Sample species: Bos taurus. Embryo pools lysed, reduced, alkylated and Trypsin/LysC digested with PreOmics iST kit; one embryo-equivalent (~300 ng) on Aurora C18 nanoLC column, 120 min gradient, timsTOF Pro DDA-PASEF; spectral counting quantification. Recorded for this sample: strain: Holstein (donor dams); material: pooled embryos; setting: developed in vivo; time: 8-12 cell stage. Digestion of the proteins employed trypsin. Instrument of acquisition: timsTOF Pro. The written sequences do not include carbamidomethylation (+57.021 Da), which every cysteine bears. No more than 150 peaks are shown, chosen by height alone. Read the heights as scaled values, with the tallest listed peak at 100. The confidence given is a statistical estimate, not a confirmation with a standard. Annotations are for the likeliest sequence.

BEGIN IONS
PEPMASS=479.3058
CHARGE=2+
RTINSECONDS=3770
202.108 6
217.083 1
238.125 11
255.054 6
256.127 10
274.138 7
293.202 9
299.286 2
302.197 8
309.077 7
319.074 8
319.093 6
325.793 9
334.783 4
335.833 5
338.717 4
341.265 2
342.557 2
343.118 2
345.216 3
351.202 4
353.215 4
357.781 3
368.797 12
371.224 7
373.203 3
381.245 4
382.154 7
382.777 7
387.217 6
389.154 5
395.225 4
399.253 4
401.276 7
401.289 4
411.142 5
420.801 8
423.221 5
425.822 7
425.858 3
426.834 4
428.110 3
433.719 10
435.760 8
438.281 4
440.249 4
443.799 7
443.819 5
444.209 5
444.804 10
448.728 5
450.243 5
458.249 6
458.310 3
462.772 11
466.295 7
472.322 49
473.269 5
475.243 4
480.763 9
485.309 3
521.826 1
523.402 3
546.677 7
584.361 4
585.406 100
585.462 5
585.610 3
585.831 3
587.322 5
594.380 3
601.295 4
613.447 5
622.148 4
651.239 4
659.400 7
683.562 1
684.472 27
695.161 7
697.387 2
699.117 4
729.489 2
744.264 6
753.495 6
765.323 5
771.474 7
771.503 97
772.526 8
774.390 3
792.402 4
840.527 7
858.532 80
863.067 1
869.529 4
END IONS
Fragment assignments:
401.289  y3+
472.322  y4+
585.406  y5+
293.202  y5++
684.472  y6+
771.503  y7+
858.532  y8+
274.138  b3+
373.203  b4+
753.495  y7-H2O+
840.527  y8-H2O+
256.127  b3-H2O+
371.224  SVIA internal
Proposed peptides:
#1 VSSVIALLR (prob. 99%)
Modifications: none
Calculated monoisotopic mass: 956.6019 Da
Mass error: -5.0 ppm
Matched intensity: 49%
Bonds covered: 6 of 8
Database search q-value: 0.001
Order not shown by the fragments: L7-R9